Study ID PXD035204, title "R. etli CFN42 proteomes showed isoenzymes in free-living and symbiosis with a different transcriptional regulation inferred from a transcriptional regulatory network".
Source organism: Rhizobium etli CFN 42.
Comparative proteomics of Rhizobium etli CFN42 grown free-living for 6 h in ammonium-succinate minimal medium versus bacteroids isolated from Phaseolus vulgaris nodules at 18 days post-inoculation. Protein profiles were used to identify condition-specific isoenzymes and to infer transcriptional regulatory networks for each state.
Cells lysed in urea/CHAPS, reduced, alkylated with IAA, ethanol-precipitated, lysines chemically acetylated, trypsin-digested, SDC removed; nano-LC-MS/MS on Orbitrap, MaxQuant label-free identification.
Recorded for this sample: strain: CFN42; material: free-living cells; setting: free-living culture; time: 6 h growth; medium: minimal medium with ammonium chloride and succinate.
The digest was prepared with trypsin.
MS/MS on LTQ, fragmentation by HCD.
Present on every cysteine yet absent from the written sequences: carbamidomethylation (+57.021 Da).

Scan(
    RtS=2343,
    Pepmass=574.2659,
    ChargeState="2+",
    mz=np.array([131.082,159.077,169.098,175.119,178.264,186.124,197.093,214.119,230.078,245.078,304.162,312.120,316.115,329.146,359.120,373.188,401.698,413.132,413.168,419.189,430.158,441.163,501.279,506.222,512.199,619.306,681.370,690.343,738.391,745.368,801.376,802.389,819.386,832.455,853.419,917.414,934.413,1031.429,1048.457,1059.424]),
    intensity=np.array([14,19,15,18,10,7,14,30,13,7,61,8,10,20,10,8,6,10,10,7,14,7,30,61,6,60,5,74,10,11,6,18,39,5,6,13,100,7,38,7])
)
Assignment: VNDEAISDER (near certain, 99%)
Share of listed intensity explained: 76%
Backbone bonds with an ion: 9 of 9
Protein: Tyrosine--tRNA ligase (tyrS, Q2K7Z8)
Position in protein: 379-388
Taxon: Rhizobium etli
Peak annotations: 934.413 = y8; 690.343 = y6; 506.222 = y4; 304.162 = y2; 619.306 = y5; 819.386 = y7; 1048.457 = y9; 214.119 = b2; 329.146 = b3; 175.119 = y1; 430.158 = internal-NDEA; 197.093 = b2-NH3; 230.078 = internal-ND; 359.120 = internal-NDE; 316.115 = internal-DEA; 312.120 = b3-NH3; 186.124 = a2; 419.189 = y3; 245.078 = internal-DE; 1031.429 = y9-NH3; 441.163 = b4-NH3; 801.376 = y7-H2O; 512.199 = b5-NH3